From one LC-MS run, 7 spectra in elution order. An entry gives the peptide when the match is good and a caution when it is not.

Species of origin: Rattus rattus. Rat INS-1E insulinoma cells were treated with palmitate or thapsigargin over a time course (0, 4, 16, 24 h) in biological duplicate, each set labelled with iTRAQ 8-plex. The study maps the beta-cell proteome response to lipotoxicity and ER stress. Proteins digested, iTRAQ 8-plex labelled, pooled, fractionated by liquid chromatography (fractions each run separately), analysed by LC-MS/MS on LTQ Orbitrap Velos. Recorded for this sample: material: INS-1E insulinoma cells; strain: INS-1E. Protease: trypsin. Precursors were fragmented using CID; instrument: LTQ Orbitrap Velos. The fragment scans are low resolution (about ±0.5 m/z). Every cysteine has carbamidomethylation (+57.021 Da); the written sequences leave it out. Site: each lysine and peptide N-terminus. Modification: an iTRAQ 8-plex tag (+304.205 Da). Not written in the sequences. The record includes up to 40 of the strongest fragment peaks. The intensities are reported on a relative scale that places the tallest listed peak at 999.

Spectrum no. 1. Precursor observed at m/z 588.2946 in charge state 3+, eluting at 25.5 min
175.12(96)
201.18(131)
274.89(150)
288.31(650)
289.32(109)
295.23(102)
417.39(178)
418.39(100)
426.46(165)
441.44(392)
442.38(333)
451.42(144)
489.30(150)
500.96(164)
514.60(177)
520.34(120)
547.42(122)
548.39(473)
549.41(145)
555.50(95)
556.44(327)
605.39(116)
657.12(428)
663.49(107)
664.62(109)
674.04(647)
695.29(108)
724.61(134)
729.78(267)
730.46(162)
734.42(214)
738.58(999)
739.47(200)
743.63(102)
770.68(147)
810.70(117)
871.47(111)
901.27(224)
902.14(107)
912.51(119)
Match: none found

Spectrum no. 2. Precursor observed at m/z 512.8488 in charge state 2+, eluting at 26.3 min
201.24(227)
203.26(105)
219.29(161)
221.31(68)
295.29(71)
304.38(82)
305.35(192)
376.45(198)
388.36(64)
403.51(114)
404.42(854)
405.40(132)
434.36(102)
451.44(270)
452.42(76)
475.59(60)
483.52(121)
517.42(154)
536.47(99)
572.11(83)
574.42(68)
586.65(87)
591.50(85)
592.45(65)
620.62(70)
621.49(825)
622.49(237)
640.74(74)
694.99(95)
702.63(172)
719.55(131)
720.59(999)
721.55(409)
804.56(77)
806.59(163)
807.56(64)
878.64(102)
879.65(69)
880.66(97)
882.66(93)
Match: no confident match

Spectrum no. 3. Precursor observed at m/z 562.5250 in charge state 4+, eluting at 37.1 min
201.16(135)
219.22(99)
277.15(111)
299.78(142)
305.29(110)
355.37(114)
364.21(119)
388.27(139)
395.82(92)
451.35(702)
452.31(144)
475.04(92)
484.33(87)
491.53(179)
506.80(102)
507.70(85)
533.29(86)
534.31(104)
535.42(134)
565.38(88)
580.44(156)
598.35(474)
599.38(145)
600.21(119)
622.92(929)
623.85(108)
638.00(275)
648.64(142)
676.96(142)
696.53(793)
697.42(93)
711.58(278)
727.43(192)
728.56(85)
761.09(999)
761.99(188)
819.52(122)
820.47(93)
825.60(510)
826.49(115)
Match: RM[Oxidation]TGSEFDFEEM[Oxidation]K (confidence 0.95)
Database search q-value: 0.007
Ions assigned:
299.78	y2++
355.37	b3++
364.21	y3++
451.35	y1
452.31	y1 isotope
565.38	b7++
580.44	a2 or y2-H2O
598.35	y2
599.38	y2 isotope
622.92	b8++
696.53	b9++
727.43	y3
728.56	y3 isotope
761.09	b10++
825.60	b11++

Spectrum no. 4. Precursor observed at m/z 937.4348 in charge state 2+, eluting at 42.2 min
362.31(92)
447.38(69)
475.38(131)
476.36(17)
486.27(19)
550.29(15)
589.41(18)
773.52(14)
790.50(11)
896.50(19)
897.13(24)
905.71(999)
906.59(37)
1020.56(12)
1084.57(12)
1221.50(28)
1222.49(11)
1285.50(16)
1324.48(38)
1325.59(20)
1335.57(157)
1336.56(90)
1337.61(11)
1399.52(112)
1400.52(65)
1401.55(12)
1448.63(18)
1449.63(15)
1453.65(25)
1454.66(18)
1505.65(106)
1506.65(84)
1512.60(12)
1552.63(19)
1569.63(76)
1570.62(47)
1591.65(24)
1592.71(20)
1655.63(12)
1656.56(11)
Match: no reliable match

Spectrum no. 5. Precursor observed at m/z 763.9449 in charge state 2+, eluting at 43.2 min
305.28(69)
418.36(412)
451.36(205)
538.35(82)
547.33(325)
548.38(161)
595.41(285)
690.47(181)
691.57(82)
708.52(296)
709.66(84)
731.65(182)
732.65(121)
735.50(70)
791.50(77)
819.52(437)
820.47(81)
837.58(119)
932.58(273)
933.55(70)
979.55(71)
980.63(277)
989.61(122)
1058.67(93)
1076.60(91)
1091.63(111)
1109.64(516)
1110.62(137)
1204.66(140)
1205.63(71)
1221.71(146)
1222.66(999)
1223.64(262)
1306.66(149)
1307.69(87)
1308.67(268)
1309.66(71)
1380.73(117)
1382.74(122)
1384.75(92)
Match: unidentified

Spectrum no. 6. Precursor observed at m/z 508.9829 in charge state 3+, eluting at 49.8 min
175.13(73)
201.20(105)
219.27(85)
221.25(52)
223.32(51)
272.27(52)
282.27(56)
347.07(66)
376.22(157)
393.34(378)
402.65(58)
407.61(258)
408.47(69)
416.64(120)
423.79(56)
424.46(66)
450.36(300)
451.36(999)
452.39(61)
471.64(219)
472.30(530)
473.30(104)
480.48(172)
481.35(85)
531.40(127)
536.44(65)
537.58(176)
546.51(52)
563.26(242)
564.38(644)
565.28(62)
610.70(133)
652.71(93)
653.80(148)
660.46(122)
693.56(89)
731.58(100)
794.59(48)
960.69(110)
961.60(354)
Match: LLEATELK (confidence 0.90)
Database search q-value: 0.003
Ions assigned:
416.64	b5++
424.46	y5-H2O++
451.36	y1
452.39	y1 isotope
472.30	b6-H2O++
531.40	b2
546.51	y2-H2O
564.38	y2
565.28	y2 isotope
660.46	b3
693.56	y3
731.58	b4
794.59	y4
961.60	b6

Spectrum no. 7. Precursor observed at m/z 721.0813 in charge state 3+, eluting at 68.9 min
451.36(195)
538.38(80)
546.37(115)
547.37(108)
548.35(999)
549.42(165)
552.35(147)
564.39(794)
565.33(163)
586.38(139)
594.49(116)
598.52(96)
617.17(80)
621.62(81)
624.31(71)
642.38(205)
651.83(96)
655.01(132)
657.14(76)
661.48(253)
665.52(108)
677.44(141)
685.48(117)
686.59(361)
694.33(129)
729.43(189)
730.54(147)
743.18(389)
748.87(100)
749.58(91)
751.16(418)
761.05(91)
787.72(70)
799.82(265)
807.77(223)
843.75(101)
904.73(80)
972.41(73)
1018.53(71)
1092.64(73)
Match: no reliable match